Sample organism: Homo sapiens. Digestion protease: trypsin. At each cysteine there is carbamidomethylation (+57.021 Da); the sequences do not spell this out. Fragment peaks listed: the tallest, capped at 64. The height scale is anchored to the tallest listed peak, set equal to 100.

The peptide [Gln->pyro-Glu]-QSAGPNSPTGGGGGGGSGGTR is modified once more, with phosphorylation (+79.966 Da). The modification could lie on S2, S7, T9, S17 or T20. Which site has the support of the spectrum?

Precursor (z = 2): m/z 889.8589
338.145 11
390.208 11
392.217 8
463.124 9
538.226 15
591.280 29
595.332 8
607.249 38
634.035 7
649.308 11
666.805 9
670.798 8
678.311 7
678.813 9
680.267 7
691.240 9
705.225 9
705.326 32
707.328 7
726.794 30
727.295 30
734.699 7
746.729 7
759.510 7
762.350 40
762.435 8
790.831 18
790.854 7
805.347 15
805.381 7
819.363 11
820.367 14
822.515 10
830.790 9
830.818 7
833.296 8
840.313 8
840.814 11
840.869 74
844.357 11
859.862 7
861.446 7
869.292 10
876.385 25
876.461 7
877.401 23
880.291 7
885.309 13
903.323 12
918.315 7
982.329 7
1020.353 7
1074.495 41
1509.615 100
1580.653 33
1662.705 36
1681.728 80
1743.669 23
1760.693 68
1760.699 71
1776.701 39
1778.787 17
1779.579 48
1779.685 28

The site of modification is S7; the peptide is [Gln->pyro-Glu]-QSAGPNS[Phospho]PTGGGGGGGSGGTR. When tested against b7+ at 705.225 and y14+ at 1074.495, the placement at S7 holds and the placement at T9 does not. Take y17++ at 726.794, y18+ at 1509.615 and y19+ at 1580.653: this evidence fits S7 and not S2. y9+ at 705.326, y10+ at 762.350 and y14+ at 1074.495 will fit S7 but will not fit S17.

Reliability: secure, 99%
Assignments:
390.208 → y4+
591.280 → y7+
705.326 → y9+
762.350 → y10+
819.363 → y11+
876.385 → y12+
1074.495 → y14+
726.794 → y17++
1509.615 → y18+
1580.653 → y19+
790.831 → y19++
538.226 → b6+
705.225 → b7+
903.323 → b9+
607.249 → b7-H3PO4+
805.347 → b9-H3PO4+
885.309 → b9-H2O+
840.869 → precursor-H3PO4++
727.295 → y17++ M+1